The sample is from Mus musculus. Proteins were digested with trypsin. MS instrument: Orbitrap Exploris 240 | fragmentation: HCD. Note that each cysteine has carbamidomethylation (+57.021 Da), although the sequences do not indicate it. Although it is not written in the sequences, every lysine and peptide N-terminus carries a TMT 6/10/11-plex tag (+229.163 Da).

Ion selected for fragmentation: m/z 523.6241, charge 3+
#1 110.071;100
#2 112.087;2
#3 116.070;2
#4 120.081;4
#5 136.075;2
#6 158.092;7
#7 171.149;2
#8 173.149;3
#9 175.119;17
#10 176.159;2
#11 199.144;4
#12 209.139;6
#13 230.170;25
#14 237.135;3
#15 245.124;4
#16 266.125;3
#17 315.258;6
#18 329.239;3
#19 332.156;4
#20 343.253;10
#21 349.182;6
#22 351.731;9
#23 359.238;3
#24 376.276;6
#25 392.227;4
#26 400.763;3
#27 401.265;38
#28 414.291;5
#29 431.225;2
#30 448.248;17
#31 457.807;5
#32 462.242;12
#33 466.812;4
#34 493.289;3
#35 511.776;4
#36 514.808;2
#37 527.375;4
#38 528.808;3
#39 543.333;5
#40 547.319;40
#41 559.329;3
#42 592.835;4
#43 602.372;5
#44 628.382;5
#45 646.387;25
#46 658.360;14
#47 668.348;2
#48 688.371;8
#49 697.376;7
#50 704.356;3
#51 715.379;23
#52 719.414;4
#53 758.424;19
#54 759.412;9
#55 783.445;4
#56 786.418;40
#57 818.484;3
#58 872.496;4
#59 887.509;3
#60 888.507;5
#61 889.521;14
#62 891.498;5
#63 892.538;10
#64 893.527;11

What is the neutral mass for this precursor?
From (m/z − 1.00728) × 3 we get 1567.850 Da.

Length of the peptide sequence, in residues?
13 residues in total.

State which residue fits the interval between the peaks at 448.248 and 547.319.
The residue mass of valine (V) is 99.068, which matches the gap of 99.071.

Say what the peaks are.
175.12 y1 +R, 349.18 y3 +SS, 448.25 y4 +V, 547.32 y5 +V, 646.39 y6 +V, 783.45 y7 +H, 392.23 y7^2, 343.25 b1 +L, 414.29 b2 +A, 543.33 b3 +E, 658.36 b4 +D, 715.38 b5 +G, 786.42 b6 +A, 462.24 b7^2 +H, 511.78 b8^2 +V, 158.09 y1-NH3, 245.12 y2-NH3, 332.16 y3-NH3, 431.23 y4-NH3, 628.38 y6-H2O, 697.38 b5-H2O, 315.26 a1, 758.42 a6, 171.15 internal VV-CO, 199.14 internal VV, 209.14 internal HV-CO, 237.14 internal HV, 266.13 internal GAH, 110.07 immonium H, 112.09 immonium R-NH3, 230.17 whole tag

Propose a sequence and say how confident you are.
LAEDGAHVVVSSR (very high)

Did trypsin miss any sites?
No, none.

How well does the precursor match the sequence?
Error in ppm: -1.0 (calculated m/z 523.6246).

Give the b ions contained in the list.
b1, b2, b3, b4, b5, b6, b7 and b8.

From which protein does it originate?
Dehydrogenase/reductase SDR family member 4 (Dhrs4, Q99LB2), residues 53 to 65.